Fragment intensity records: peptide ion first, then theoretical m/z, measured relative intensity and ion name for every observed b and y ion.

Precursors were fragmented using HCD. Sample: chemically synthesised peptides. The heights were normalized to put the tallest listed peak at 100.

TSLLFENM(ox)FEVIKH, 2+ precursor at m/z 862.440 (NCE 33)
• 156.0768 → 100 = y1
• 189.0870 → 24 = b2
• 302.1711 → 51 = b3
• 397.2558 → 20 = y3
• 415.2551 → 15 = b4
• 496.3242 → 8 = y4
• 625.3668 → 7 = y5
• 655.3159 → 9 = y10^2
• 711.8579 → 5 = y11^2
• 772.4352 → 10 = y6
• 919.4706 → 5 = y7
• 952.4445 → 5 = b8
• 1033.5135 → 13 = y8
• 1162.5562 → 16 = y9
• 1309.6245 → 26 = y10
• 1422.7086 → 7 = y11

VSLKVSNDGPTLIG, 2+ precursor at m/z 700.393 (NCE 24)
• 187.1077 → 12 = b2
• 189.1234 → 51 = y2
• 300.1918 → 3 = b3
• 302.2074 → 12 = y3
• 403.2551 → 2 = y4
• 428.2867 → 18 = b4
• 450.7429 → 5 = b9^2
• 499.2693 → 7 = b10^2
• 500.3079 → 8 = y5
• 527.3552 → 22 = b5
• 549.7931 → 99 = b11^2
• 557.3293 → 9 = y6
• 606.3351 → 100 = b12^2
• 607.3430 → 2 = y12^2
• 614.3872 → 16 = b6
• 662.8772 → 46 = b13^2
• 672.3563 → 3 = y7
• 728.4301 → 8 = b7
• 786.3992 → 2 = y8
• 843.4570 → 18 = b8
• 873.4312 → 4 = y9
• 900.4785 → 20 = b9
• 972.4996 → 6 = y10
• 997.5313 → 2 = b10
• 1098.5790 → 41 = b11
• 1100.5946 → 4 = y11
• 1211.6631 → 56 = b12
• 1213.6787 → 2 = y12
• 1300.7107 → 1 = y13

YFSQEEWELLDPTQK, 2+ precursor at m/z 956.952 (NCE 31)
• 147.1128 → 4 = y1
• 275.1714 → 9 = y2
• 311.1390 → 18 = b2
• 376.2191 → 6 = y3
• 398.1711 → 5 = b3
• 473.2718 → 100 = y4
• 526.2296 → 1 = b4
• 588.2988 → 26 = y5
• 655.2722 → 3 = b5
• 701.3828 → 15 = y6
• 784.3148 → 2 = b6
• 814.4669 → 18 = y7
• 943.5095 → 16 = y8
• 970.3941 → 2 = b7
• 1099.4368 → 3 = b8
• 1129.5887 → 17 = y9
• 1212.5208 → 2 = b9
• 1258.6313 → 10 = y10
• 1325.6049 → 1 = b10
• 1387.6740 → 9 = y11
• 1515.7325 → 1 = y12
• 1602.7646 → 5 = y13

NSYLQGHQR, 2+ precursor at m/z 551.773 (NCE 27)
• 175.1190 → 13 = y1
• 202.0822 → 29 = b2
• 303.1775 → 18 = y2
• 313.1619 → 2 = y5^2
• 365.1456 → 57 = b3
• 369.7039 → 11 = y6^2
• 440.2365 → 9 = y3
• 451.2356 → 48 = y7^2
• 478.2296 → 15 = b4
• 494.7516 → 36 = y8^2
• 497.2579 → 61 = y4
• 625.3165 → 100 = y5
• 738.4006 → 75 = y6
• 800.3686 → 10 = b7
• 901.4639 → 38 = y7
• 928.4272 → 3 = b8
• 988.4959 → 2 = y8

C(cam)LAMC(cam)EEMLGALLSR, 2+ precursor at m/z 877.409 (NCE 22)
• 175.1190 → 11 = y1
• 262.1510 → 49 = y2
• 274.1220 → 52 = b2
• 345.1591 → 94 = b3
• 375.2350 → 44 = y3
• 476.1996 → 34 = b4
• 488.3191 → 44 = y4
• 559.3562 → 21 = y5
• 616.3777 → 100 = y6
• 636.2302 → 20 = b5
• 639.8127 → 2 = y11^2
• 705.3329 → 3 = y12^2
• 729.4617 → 41 = y7
• 740.8515 → 13 = y13^2
• 765.2728 → 16 = b6
• 860.5023 → 29 = y8
• 894.3154 → 20 = b7
• 989.5448 → 33 = y9
• 1025.3560 → 24 = b8
• 1118.5874 → 30 = y10
• 1138.4399 → 46 = b9
• 1195.4614 → 9 = b10
• 1266.4985 → 21 = b11
• 1278.6180 → 71 = y11
• 1379.5826 → 17 = b12
• 1409.6586 → 42 = y12
• 1480.6957 → 39 = y13
• 1492.6666 → 10 = b13

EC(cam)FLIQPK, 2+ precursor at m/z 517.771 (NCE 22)
• 147.1128 → 2 = y1
• 244.1656 → 57 = y2
• 290.0805 → 35 = b2
• 299.6998 → 1 = y5^2
• 372.2242 → 100 = y3
• 373.2340 → 30 = y6^2
• 437.1489 → 10 = b3
• 453.2493 → 11 = y7^2
• 485.3082 → 77 = y4
• 550.2330 → 6 = b4
• 598.3923 → 51 = y5
• 663.3171 → 4 = b5
• 745.4607 → 75 = y6
• 791.3756 → 2 = b6